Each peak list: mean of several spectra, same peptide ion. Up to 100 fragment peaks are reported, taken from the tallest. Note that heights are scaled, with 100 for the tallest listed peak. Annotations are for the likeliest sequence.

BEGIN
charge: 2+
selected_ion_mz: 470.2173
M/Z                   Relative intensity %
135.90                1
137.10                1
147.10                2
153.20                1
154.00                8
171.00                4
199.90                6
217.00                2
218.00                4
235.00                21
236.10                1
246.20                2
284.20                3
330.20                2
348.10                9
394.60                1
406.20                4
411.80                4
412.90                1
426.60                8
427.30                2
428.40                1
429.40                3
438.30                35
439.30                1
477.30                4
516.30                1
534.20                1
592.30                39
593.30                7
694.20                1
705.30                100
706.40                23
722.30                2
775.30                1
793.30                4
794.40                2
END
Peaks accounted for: y1 (147.10); y2 (246.20); y3 (406.20); y4 (477.30); y5 (592.30); y6 (705.30); y7++ (426.60); b2 (235.00); b3 (348.10); b5 (534.20); b6 (694.20); b7 (793.30); b2-H2O (217.00); b2-NH3 (218.00); b3-H2O (330.20); y5 13C (593.30); y6 13C (706.40); b7 13C (794.40)
Matches:
- SM[Oxidation]LDAC[Carbamidomethyl]VK | near certain, 99%
Modified residues: oxidation on M2 and carbamidomethylation on C6 | Monoisotopic mass: 938.4201 Da | Intensity explained: 75% | Bond coverage: 7 of 7 | Source protein: Phosphoglycerate kinase (pgk1, O60101) | Protein's organism: Schizosaccharomyces pombe

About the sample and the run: The material is from Schizosaccharomyces pombe. Fragmented by CID. Expect fragment mass errors of up to 0.5 m/z.